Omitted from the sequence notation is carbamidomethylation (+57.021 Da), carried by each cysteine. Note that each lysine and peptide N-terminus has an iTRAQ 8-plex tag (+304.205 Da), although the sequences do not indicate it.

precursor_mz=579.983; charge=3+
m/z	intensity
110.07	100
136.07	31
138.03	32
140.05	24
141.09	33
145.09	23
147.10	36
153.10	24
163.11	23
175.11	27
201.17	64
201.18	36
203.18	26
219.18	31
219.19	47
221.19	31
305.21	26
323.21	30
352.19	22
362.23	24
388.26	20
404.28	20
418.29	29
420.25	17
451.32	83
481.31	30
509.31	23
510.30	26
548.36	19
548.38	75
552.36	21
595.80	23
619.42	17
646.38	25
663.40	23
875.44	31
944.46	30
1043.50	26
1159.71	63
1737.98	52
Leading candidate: GFHGGDSIDPK, probability 0.99
Modifications: only the fixed ones; Bonds covered: 6 of 10; Order taken from the database: H3-D6, S7-I8
Labelled peaks:
362.23  b1
451.32  y1
481.31  a2
509.31  b2
548.38  y2
595.80  b9^2
646.38  y3-NH3
663.40  y3
875.44  b6
944.46  b7-H2O

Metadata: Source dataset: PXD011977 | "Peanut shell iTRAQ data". The sample material stems from Arachis hypogaea. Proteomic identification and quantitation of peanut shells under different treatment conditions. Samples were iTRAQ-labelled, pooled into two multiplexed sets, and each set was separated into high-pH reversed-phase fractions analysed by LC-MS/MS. Sample conditions: run type: fraction series; material: shell; extract: high-pH reversed-phase peptide fraction; itraq channels: mixed treatment conditions. Enzyme used for proteolysis: trypsin. Spectra from TripleTOF 5600.